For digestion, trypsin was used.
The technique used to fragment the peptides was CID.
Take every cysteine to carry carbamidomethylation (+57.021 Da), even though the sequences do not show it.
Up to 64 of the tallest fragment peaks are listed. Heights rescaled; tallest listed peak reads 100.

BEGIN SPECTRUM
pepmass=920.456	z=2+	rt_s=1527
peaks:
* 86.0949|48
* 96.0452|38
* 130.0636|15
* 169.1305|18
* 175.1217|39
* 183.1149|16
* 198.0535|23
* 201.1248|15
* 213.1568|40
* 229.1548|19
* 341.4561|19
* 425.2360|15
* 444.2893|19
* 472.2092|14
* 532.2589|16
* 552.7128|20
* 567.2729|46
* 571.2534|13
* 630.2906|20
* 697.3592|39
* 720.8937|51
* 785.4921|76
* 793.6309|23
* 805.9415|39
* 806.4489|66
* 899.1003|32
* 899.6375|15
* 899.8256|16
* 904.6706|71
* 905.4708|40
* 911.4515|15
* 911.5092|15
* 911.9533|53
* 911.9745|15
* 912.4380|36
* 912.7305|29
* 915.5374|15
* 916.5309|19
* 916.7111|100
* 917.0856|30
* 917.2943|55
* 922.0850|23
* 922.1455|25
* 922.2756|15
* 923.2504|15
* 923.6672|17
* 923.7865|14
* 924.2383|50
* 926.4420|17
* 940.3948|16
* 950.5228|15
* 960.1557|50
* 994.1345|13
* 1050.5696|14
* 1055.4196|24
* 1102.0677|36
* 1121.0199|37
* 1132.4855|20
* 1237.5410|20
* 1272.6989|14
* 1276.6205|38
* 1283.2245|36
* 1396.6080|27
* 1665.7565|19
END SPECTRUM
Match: unidentified
Measured neutral mass: 1838.897 Da